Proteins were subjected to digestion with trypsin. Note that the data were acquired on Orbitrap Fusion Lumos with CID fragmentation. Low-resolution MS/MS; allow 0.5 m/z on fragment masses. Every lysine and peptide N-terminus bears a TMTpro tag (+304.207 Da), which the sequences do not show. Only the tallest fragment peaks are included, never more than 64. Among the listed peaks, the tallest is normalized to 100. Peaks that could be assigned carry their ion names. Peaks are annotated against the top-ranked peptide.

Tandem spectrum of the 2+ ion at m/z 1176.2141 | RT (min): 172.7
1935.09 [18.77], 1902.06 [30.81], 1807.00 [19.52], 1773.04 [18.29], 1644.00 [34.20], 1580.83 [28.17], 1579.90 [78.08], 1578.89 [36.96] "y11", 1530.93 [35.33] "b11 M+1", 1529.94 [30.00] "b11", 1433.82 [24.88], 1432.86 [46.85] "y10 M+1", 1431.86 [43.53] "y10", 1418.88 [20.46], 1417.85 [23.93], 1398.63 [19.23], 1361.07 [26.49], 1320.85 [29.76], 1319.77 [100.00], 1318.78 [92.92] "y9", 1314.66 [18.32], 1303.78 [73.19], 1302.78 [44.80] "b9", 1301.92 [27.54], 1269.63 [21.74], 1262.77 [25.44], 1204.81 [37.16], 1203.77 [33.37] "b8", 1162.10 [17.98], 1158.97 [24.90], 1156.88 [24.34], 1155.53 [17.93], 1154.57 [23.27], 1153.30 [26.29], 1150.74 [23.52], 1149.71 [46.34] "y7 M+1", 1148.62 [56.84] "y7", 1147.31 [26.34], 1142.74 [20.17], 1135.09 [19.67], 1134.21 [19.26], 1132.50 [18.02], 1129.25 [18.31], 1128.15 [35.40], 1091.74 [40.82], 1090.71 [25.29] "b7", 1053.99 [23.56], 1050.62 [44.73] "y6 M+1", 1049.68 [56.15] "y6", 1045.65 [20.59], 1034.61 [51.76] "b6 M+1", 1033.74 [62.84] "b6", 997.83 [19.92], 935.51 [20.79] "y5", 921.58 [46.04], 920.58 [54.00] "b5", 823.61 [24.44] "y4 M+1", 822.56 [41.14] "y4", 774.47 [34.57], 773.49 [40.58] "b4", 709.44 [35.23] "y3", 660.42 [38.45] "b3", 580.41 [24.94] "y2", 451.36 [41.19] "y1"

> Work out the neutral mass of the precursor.
M = (m/z − 1.00728) × 2 = 2350.414 Da.

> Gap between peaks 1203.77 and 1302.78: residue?
Observed difference: 99.01. Matching residue: valine (V). Residue mass: 99.07.

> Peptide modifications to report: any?
No reportable modification.

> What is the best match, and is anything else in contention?
#1 LQNIFLGLVNIIEEK: almost certain, 99%

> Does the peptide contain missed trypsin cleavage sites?
The peptide contains none.